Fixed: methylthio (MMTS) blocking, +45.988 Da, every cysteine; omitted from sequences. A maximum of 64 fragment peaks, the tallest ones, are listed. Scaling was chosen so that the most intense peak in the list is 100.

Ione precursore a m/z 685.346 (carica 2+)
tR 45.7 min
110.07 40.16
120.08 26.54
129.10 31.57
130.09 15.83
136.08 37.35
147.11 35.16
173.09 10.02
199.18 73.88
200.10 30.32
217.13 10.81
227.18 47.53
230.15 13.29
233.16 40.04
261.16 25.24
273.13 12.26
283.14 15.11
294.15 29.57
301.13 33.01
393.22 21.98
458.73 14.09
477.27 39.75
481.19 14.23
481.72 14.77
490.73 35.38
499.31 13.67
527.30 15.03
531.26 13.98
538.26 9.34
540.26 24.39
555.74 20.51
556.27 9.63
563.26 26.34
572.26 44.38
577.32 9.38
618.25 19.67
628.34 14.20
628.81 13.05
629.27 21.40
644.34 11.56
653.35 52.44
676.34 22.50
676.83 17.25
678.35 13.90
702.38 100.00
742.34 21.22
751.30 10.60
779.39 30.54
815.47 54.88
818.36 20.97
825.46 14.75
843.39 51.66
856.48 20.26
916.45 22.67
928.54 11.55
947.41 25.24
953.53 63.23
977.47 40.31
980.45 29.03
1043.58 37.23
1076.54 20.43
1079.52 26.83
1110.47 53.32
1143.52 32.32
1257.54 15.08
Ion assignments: 147.11 y(1) +K; 294.15 y(2) +M[+15.9949]; 393.22 y(3) +V; 742.34 y(6) +SFD; 843.39 y(7) +T; 980.45 y(8) +H; 490.73 y(8)++; 1143.52 y(9) +Y; 572.26 y(9)++; 628.81 y(10)++ +I; 227.18 b(2) +II; 527.30 b(4) +YH; 628.34 b(5) +T; 977.47 b(8) +SFD; 1076.54 b(9) +V; 129.10 y(1)-H2O; 130.09 y(1)-NH3; 230.15 y(2)-CH4SO; 678.35 y(6)-CH4SO; 779.39 y(7)-CH4SO; 916.45 y(8)-CH4SO; 458.73 y(8)-CH4SO++; 481.72 y(8)-H2O++; 1079.52 y(9)-CH4SO; 540.26 y(9)-CH4SO++; 563.26 y(9)-H2O++; 199.18 a(2); 499.31 a(4); 653.35 parent-CH4SO++; 676.34 parent-H2O++; 676.83 parent-NH3++; 273.13 YH-CO internal; 301.13 YH internal; 110.07 H immonium; 120.08 F immonium; 136.08 Y immonium
What it could be:
- IIYHTSFDVM[+15.9949]K	0.99
Modified residues: oxidation on M10; Calculated mass: 1368.6748 Da; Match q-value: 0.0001; Neutral mass: 1368.677 Da; Order taken from the database: S6-D8
Likely co-fragmented peptide: IFYETVHGQCK [z=2] - 261.16 b(2); 481.19 y(4); 618.25 y(5); 818.36 y(7); 947.41 y(8); 1110.47 y(9); 1257.54 y(10)

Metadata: The biological source of the sample is Rattus norvegicus. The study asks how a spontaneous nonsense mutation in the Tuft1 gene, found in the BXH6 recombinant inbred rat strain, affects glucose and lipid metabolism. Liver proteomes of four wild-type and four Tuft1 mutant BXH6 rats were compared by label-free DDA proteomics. Experimental condition: strain: BXH6 recombinant inbred; material: liver; genotype: wild type. Digestion was done with trypsin. The peptide ions were fragmented by HCD; the mass spectrometer was Orbitrap Exploris 480.